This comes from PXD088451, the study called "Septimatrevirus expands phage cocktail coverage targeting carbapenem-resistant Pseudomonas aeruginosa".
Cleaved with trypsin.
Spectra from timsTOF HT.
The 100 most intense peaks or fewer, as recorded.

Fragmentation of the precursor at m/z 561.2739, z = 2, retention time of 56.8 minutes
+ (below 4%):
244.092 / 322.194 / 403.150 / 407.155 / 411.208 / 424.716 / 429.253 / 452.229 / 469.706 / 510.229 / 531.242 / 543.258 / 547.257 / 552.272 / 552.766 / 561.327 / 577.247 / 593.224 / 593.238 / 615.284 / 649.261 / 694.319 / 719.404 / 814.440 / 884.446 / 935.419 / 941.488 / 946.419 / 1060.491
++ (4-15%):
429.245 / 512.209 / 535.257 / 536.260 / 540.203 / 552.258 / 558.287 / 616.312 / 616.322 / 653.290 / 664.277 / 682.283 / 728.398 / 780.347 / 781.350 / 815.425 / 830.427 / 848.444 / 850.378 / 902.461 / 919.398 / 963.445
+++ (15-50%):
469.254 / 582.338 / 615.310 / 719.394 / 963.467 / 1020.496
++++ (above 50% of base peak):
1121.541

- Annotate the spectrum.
  m/z 469.254: y3 +FFR
m/z 582.338: y4 +L
m/z 719.394: y5 +H
m/z 848.444: y6 +E
m/z 424.716: y6 2+
m/z 963.467: y7 +D
m/z 1020.496: y8 +G
m/z 403.150: b4
m/z 540.203: b5 +H
m/z 653.290: b6 +L
m/z 452.229: y3-NH3
m/z 830.427: y6-H2O
m/z 512.209: a5
m/z 552.272: parent-H2O 2+
m/z 1121.541: parent

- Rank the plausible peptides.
  TGDEHLFFR, firm

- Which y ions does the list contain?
  y3, y4, y5, y6, y7 and y8.

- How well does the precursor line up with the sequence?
  Taking 561.2724 as the calculated m/z, the error equals +2.8 ppm.